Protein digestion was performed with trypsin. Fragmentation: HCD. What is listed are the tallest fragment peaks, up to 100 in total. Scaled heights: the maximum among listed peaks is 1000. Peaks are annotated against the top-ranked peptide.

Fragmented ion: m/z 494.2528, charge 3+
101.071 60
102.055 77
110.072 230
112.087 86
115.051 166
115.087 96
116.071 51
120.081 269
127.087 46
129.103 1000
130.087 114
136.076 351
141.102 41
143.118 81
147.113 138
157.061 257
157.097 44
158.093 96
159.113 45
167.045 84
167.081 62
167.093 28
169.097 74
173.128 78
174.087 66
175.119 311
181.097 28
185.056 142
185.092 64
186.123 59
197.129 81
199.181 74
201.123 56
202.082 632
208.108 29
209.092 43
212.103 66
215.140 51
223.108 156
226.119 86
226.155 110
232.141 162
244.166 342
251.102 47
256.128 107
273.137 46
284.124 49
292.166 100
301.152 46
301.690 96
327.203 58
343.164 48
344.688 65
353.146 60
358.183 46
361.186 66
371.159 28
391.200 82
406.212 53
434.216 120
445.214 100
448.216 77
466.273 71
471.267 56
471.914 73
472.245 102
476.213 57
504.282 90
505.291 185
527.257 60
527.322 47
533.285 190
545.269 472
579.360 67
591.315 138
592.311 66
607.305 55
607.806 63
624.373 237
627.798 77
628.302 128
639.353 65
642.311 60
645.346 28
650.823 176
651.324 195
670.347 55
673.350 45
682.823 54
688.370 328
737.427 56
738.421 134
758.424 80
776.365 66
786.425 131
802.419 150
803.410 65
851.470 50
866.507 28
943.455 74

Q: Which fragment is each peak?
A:
129.103  y1-H2O
130.087  y1-NH3
136.076  immonium Y
147.113  y1
174.087  a2
185.056  b2-NH3
202.082  b2
226.155  y2-H2O
244.166  y2
284.124  b3-NH3
301.152  b3
327.203  y3-CH4SO
344.688  y6^2
371.159  b4-NH3
391.200  y3
445.214  internal-PSLM[+15.9949]
504.282  y4
527.322  y5-CH4SO
591.315  y5
624.373  y6-CH4SO
688.370  y6
776.365  b7-NH3
802.419  y7
866.507  y8-CH4SO

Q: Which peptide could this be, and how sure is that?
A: SNVSYKNPSLM[+15.9949]PK (confidence 99%)